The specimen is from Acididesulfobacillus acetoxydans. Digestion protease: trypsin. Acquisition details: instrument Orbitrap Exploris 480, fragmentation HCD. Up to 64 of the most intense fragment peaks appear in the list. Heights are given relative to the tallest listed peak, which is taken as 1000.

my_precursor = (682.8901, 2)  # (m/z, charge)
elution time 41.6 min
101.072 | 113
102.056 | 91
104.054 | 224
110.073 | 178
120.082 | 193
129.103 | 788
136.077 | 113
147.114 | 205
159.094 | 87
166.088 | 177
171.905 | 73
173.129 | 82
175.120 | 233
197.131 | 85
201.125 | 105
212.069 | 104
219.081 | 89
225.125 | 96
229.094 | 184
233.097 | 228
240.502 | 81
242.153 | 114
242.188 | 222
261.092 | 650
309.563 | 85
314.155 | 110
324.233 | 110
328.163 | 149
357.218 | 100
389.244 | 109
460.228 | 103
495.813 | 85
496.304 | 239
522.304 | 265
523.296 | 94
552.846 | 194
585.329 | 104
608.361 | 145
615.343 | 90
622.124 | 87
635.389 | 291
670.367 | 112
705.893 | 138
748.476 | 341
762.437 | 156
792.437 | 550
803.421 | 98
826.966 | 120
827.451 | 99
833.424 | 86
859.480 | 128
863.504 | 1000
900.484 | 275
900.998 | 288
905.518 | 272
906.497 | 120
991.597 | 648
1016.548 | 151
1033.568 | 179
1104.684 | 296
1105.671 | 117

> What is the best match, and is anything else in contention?
MEIKDILAYLR
Match probability: 99%

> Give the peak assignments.
y1	175.12
y4	522.30
y5	635.39
y6	748.48
y7	863.50
y8	991.60
y8^2	496.30
y9	1104.68
y9^2	552.85
b2	261.09
y10-18^2	608.36
a2	233.10
int. IK	242.19
int. IKD	357.22
immonium E	102.06
immonium M	104.05
immonium Y	136.08

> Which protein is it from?
ATP-dependent DNA helicase PcrA (DEACI_2843, A0A8S0W4G3), residues 385 to 395.

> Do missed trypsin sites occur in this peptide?
1 (after K4).